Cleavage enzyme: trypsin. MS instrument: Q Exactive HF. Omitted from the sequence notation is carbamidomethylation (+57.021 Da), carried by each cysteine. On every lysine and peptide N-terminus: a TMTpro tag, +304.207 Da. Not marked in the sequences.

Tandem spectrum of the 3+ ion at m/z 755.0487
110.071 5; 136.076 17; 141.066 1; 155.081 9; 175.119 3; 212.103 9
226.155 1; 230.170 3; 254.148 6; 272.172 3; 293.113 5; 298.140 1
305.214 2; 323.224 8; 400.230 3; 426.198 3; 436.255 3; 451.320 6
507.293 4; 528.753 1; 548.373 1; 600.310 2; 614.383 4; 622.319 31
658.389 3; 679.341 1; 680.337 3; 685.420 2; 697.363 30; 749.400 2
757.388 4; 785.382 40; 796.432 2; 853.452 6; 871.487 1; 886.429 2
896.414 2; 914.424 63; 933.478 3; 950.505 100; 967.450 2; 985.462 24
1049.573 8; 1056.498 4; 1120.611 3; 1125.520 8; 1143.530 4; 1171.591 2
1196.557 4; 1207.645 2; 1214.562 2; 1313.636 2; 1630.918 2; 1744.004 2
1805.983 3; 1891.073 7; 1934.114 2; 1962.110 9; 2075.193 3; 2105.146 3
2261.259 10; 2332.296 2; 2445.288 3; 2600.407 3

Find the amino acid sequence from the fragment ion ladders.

The 3+ precursor ion, m/z 755.0487, has neutral mass 2262.124 Da.

Reading from the C-terminal end, the y series starts at water plus a proton (19.018):
y1 175.119: +156.101 = R
y2 272.172: +97.053 = P
y3 400.230: +128.058 = Q
y5 600.310: +200.080 = a gap that could be A + E
y6 697.363: +97.053 = P
y7 796.432: +99.069 = V
y8 853.452: +57.020 = G
y9 950.505: +97.053 = P
y10 1049.573: +99.068 = V
y11 1120.611: +71.038 = A
y12 1207.645: +87.034 = S
Subtract the last y ion from the whole peptide (MH+): 1055.49 = unidentified residues

The b-ion series, read from the N-terminus, with a start of 1.007 (one proton):
b1 436.255: +435.248 = M with the terminal +304.21
b2 507.293: +71.038 = A
b3 622.319: +115.026 = D
b4 785.382: +163.063 = Y
b5 914.424: +129.042 = E
b6 985.462: +71.038 = A
b7 1056.498: +71.036 = A
b8 1143.530: +87.032 = S
b9 1214.562: +71.032 = A
b10 1313.636: +99.074 = V

Sequence with mass gaps: MADYEAASAVPGVP<gap 200.080>QPR.

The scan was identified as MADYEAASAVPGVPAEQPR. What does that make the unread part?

The gap of 200.080 is AE, calculated 200.080.
Its calculated mass is 2262.128 Da, and the precursor gives 2262.124.

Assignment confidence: firm, 99%
Assignments:
imm Y	136.076
PG internal	155.081
y1	175.119
VPG internal	254.148
y2	272.172
YE internal	293.113
PAE internal	298.140
tag ion	305.214
y3	400.230
PAEQ internal	426.198
b1	436.255
b2	507.293
y5	600.310
b3	622.319
y6-NH3	680.337
y6	697.363
a4	757.388
b4	785.382
y7	796.432
y8	853.452
a5	886.429
b5-H2O	896.414
b5	914.424
y9-NH3	933.478
y9	950.505
b6-H2O	967.450
b6	985.462
y10	1049.573
b7	1056.498
y11	1120.611
b8-H2O	1125.520
b8	1143.530
b9-H2O	1196.557
y12	1207.645
b9	1214.562
b10	1313.636